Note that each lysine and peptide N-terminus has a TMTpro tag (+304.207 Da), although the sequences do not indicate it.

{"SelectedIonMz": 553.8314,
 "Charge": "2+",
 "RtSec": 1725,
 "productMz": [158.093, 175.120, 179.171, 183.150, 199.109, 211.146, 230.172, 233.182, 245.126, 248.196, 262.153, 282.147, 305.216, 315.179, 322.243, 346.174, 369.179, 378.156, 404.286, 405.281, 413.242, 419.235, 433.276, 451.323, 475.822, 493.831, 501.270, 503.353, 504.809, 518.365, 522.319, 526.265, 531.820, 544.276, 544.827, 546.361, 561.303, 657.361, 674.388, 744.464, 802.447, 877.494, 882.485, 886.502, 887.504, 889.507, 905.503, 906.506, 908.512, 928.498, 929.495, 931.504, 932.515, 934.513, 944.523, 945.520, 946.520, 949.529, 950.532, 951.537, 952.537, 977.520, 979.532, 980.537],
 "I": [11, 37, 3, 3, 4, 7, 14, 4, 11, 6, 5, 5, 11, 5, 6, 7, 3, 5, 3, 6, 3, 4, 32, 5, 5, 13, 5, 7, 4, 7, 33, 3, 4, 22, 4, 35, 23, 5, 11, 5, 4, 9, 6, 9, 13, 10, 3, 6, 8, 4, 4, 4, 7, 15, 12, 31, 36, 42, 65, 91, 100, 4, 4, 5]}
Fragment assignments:
y1: 175.120
y2: 262.153
y5: 561.303
y6: 674.388
b1: 433.276
b2: 546.361
b4: 744.464
y1-NH3: 158.093
y2-NH3: 245.126
y3-NH3: 346.174
y5-NH3: 544.276
y6-NH3: 657.361
a1: 405.281
a2: 518.365
precursor-H2O++: 544.827
int(LPTT): 413.242
intact tag: 305.216
Putative peptide: QLPTTSR
How sure: confident, 99%
Modifications: only the fixed ones
Elemental formula: C41[13C]7H84N12[15N]2O15
Calculated mass: 1105.6416 Da
Error: +6.0 ppm
Precursor neutral mass: 1105.648 Da

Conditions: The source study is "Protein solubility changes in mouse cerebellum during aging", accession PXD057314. Taxonomy: Mus musculus. The sample: run type: fraction series; material: cerebellum; fraction: 64. Protease for the digest: trypsin. Instrument and fragmentation method: Orbitrap Exploris 480, HCD.